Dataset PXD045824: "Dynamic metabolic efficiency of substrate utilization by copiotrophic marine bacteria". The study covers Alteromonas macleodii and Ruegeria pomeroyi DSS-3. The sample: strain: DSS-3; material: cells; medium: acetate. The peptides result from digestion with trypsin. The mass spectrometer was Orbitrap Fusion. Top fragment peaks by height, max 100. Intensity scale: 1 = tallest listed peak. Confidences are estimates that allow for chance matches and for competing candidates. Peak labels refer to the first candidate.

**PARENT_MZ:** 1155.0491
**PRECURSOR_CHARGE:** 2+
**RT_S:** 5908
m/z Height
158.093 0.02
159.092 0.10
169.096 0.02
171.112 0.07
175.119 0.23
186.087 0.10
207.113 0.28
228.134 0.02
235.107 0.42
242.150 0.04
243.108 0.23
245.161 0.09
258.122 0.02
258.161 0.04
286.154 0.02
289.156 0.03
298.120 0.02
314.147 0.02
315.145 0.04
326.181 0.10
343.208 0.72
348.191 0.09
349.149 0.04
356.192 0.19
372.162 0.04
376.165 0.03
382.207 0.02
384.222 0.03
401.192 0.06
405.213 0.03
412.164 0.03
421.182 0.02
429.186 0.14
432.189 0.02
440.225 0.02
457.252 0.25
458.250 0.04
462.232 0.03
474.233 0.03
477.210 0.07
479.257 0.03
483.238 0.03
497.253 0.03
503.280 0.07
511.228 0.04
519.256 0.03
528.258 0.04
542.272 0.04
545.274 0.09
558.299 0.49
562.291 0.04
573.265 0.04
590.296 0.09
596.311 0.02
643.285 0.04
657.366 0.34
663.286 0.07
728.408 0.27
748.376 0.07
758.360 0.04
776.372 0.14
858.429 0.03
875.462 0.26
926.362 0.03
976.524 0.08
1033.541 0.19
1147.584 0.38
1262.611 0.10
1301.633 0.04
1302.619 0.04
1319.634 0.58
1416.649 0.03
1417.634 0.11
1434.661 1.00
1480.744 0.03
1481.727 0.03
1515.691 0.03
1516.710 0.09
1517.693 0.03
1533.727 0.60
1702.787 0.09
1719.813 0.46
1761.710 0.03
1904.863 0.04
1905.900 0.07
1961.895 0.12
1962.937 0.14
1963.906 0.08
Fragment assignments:
y1 +R 175.119
y3 +PA 343.208
y4 +N 457.252
y5 +T 558.299
y6 +V 657.366
y7 +A 728.408
y9 +TF 976.524
y10 +G 1033.541
y11 +N 1147.584
y12 +D 1262.611
y13 +G 1319.634
y14 +D 1434.661
y15 +V 1533.727
y16 +W 1719.813
y19 +GGQ 1961.895
b2 +AY 235.107
b3 +I 348.191
b4 +G 405.213
b5 +G 462.232
b6 +Q 590.296
b7 +W 776.372
y1-17 158.093
y3-17 326.181
y4-17 440.225
y13-18 1301.633
y14-18 1416.649
y14-17 1417.634
y15-17 1516.710
y16-17 1702.787
b6-17 573.265
b7-18 758.360
a2 207.113
a7 748.376
int PA 169.096
int IG 171.112
int GQ 186.087
int IGG 228.134
int GGQ 243.108
int WV-28 258.161
int WV 286.154
int QW 315.145
int IGGQ 356.192
int GGQW 429.186
immonium W 159.092
Sequences that fit:
1) AYIGGQWVDGDNGTFAVTNPAR [0.99]
Modified residues: none
Elemental formula: C102H149N29O33
Calculated monoisotopic mass: 2308.0873 Da
Precursor mass error: -1.6 ppm
Species: Ruegeria pomeroyi
Observed mass: 2308.084 Da
Order not fixed by the main ion series: A1-Y2, T14-F15, P20-A21